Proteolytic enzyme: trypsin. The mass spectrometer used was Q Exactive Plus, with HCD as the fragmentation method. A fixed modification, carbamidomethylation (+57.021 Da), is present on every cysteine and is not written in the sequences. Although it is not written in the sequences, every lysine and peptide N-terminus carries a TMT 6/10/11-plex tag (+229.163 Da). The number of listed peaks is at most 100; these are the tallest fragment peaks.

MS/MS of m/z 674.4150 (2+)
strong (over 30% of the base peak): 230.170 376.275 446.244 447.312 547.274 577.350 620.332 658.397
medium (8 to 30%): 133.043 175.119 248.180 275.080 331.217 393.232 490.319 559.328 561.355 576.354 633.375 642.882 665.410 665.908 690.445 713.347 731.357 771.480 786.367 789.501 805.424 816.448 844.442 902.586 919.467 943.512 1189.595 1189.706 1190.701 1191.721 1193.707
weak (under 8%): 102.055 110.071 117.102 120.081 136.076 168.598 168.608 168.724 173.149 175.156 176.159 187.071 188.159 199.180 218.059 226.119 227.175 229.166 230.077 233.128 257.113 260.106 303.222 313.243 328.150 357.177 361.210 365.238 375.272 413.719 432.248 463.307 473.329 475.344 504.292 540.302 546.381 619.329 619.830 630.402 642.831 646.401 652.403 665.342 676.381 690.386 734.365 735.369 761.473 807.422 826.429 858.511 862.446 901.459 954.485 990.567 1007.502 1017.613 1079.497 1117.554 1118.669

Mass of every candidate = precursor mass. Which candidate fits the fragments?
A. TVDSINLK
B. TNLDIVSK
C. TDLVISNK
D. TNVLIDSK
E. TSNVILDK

C (TDLVISNK). Matched b and y ions per candidate: 3 for A, 4 for B, 12 for C, 4 for D and 3 for E.

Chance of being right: 99%
Fragment assignments:
230.170	tag ion
303.222	a1
331.217	b1
376.275	y1
446.244	b2
490.319	y2
559.328	b3
577.350	y3
630.402	a4
658.397	b4
665.410	p-H2O++
665.908	p-NH3++
771.480	b5
789.501	y5
858.511	b6
902.586	y6
1017.613	y7